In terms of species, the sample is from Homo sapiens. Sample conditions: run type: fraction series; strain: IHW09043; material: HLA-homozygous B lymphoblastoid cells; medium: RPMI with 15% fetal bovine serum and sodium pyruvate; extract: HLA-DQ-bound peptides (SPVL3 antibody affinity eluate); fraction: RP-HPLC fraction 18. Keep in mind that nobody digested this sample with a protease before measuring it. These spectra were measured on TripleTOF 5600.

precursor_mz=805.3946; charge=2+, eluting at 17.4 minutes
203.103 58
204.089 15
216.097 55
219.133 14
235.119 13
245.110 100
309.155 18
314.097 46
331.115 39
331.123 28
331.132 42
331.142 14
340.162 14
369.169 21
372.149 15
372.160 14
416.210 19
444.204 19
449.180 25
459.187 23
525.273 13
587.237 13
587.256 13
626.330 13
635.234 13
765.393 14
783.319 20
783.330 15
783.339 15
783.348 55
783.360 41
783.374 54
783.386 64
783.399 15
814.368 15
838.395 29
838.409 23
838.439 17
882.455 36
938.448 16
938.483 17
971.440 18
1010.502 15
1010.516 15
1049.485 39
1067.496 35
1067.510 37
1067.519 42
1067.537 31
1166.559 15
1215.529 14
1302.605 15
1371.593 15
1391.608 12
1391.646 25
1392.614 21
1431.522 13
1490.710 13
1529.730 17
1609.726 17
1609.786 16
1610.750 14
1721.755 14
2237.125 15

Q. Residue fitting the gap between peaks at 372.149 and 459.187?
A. Observed 87.038, residue mass 87.032, matched to serine (S).

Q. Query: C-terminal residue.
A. Glutamate, written E.

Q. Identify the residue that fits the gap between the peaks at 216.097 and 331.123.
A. A residue mass of 115.027, that of aspartate (D), matches the observed gap of 115.026.

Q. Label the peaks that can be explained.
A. 372.149 -> y3 +HSE, 459.187 -> y4 +S, 587.237 -> y5 +Q, 783.360 -> y7 +PV, 1010.502 -> y10 +GAV, 1067.510 -> y11 +G, 1166.559 -> y12 +V, 216.097 -> b2 +SQ, 331.123 -> b3 +D, 444.204 -> b4 +L, 1049.485 -> y11-H2O, 314.097 -> b3-NH3, 525.273 -> b5-H2O, 416.210 -> a4

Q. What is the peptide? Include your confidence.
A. {"SQDLVGGAVPVQSHSE": "very high, 99%"}

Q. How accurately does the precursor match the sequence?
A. Compared with the calculated m/z (805.3945), the error amounts to +0.2 ppm.

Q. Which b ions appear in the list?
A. b2, b3 and b4.

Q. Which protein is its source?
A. Tumor necrosis factor receptor superfamily member 19 (TNFRSF19, Q9NS68), residues 352 to 367.